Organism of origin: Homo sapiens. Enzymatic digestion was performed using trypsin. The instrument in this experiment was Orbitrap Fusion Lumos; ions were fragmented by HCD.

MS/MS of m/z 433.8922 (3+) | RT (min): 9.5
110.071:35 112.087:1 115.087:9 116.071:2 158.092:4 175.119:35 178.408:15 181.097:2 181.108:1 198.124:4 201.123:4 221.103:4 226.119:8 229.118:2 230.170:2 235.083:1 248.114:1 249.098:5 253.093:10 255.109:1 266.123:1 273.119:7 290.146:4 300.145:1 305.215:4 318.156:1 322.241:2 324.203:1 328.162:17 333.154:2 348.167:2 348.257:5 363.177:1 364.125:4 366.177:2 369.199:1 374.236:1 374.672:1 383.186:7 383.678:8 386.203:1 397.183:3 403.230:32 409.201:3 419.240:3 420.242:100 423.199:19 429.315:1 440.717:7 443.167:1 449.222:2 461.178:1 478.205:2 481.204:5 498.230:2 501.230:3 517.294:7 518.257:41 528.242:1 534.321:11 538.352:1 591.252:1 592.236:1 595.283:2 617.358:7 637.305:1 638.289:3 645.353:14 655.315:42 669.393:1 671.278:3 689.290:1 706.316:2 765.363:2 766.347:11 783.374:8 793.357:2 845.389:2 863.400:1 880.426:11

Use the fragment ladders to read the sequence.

The neutral mass of the precursor (m/z 433.8922, 3+) is 1298.655 Da.

y fragments, read from the C-terminus, starting with one water and one proton (19.018):
y1 175.119: +156.101 = R
y2 290.146: +115.027 = D
y3 403.230: +113.084 = L/I
y4 518.257: +115.027 = D
y5 655.315: +137.058 = H
y6 783.374: +128.059 = Q
y7 880.426: +97.052 = P
From the last y ion up to MH+: 419.24 = D with the terminal +304.21

b ions in order from the N-terminus, measured from a proton (1.007):
b1 420.242: +419.235 = D with the terminal +304.21
b2 517.294: +97.052 = P
b3 645.353: +128.059 = Q

Spectrum assigned to (tmtpro)-DPQHDLDR (calc. 1298.654 Da). The mass differences alone cannot distinguish L from I.

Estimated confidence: very strong
Assignments: [(110.07, "immonium H"), (112.09, "immonium R-NH3"), (158.09, "y1-NH3"), (175.12, "y1"), (198.12, "internal PQ-CO"), (201.12, "internal DL-CO"), (226.12, "internal PQ"), (229.12, "internal DL"), (253.09, "internal HD"), (266.12, "internal QH"), (273.12, "y2-NH3"), (290.15, "y2"), (305.22, "intact tag"), (328.16, "y5^2"), (363.18, "internal PQH"), (366.18, "internal HDL"), (383.19, "y6-H2O^2"), (383.68, "y6-NH3^2"), (386.20, "y3-NH3"), (403.23, "y3"), (420.24, "b1"), (440.72, "y7^2"), (449.22, "b5^2"), (478.21, "internal PQHD"), (481.20, "internal HDLD"), (501.23, "y4-NH3"), (517.29, "b2"), (518.26, "y4"), (617.36, "a3"), (637.31, "y5-H2O"), (638.29, "y5-NH3"), (645.35, "b3"), (655.32, "y5"), (706.32, "internal PQHDLD"), (765.36, "y6-H2O"), (766.35, "y6-NH3"), (783.37, "y6"), (863.40, "y7-NH3"), (880.43, "y7")]